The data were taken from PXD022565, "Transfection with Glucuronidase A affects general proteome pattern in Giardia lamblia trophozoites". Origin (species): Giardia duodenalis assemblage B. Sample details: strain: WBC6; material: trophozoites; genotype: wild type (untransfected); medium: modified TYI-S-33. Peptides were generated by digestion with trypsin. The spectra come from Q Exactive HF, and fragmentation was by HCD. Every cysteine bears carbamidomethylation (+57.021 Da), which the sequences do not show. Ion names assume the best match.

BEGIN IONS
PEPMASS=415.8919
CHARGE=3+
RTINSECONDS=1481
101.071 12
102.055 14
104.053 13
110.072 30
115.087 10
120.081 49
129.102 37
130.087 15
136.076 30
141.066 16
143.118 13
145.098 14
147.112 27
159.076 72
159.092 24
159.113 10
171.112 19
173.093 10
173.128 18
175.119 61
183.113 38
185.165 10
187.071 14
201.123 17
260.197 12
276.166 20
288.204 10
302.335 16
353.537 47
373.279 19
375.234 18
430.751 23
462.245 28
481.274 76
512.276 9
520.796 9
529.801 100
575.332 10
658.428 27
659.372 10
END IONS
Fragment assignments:
  175.119 y1+
  288.204 y2+
  375.234 y3+
  430.751 y7++
  481.274 y8++
  529.801 y9++
  353.537 y9+++
  187.071 b2+
  520.796 y9-H2O++
  159.076 a2+
Proposed peptides:
* DAPTTIRDSLR as its M+1 isotope [90%]
Modified residues: none | Formula: C51H89N17O19 | Theoretical neutral mass: 1243.6521 Da | Bonds covered: 6 of 10